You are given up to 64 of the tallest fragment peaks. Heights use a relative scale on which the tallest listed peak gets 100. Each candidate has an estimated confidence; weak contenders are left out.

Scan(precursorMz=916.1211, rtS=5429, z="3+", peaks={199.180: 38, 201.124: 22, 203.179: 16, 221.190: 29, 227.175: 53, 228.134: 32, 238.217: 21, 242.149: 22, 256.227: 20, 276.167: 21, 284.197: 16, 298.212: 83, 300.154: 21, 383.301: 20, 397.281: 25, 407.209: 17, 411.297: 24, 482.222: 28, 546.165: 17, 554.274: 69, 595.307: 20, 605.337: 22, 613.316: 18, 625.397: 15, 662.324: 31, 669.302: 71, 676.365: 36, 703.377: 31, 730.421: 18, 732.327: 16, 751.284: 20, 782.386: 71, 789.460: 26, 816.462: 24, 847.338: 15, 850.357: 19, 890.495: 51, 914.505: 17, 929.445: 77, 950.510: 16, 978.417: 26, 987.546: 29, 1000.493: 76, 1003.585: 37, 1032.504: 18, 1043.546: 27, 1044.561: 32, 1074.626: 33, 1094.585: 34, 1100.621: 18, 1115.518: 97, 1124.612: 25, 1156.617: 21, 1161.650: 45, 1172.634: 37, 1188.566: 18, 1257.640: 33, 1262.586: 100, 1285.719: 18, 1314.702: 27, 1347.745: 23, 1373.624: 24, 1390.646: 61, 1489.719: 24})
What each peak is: {"y10": 1262.586, "y9": 1115.518, "b3": 298.212, "y8": 1000.493, "y5": 669.302, "y6": 782.386, "y4": 554.274, "y11": 1390.646, "b2": 227.175, "a2": 199.180, "b11": 1094.585, "b12": 1257.640, "internal VQ": 228.134, "internal LAIV": 397.281, "y11-NH3": 1373.624, "y12": 1489.719, "b4": 411.297, "y2": 276.167, "a4": 383.301, "y3": 407.209, "internal AIV": 284.197, "b6": 625.397}
ID: ILAIVDPNNSGYVQFDAFLDFMTR (confidence 99%)
Modified residues: none
Precursor mass error: -2.1 ppm
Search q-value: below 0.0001
Measured neutral mass: 2745.341 Da

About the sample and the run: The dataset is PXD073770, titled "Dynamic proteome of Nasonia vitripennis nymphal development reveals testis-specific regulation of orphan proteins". The origin of the sample is Nasonia vitripennis. Cleavage enzyme: trypsin. Instrument = Q Exactive HF.